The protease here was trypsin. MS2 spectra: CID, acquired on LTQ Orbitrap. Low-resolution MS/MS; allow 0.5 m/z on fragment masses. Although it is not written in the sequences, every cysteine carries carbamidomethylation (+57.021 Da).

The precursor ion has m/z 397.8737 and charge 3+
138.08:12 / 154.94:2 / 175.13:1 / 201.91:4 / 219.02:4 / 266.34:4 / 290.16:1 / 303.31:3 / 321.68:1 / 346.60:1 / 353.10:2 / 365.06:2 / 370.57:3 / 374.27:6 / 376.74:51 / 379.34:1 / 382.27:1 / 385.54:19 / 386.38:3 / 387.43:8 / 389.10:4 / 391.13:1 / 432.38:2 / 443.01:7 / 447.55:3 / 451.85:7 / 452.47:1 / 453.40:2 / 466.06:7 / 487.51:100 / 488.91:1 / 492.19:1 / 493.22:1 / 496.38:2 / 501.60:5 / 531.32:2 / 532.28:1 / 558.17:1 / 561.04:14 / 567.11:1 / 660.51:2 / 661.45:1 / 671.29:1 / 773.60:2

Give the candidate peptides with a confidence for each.
- AM(ox)AEIEVEKR: 99%

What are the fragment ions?
487.51 is y8++, 561.04 is y9++, 387.43 is y6++, 443.01 is y7-H2O++, 451.85 is y7++, 266.34 is y4++, 219.02 is b2, 303.31 is y2, 531.32 is y4

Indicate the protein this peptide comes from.
ATP synthase subunit b (atpF_2, A0A1F2PGY2, Acetobacterium wieringae), residues 113 to 122.

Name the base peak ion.
At m/z 487.51: y8++, corresponding to the last 8 residues (AEIEVEKR), charge 2+.

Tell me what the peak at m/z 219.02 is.
m/z 219.02, ion b2, the first 2 residues (AM), charge 1+.

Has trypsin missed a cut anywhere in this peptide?
Uncut after K9; total 1.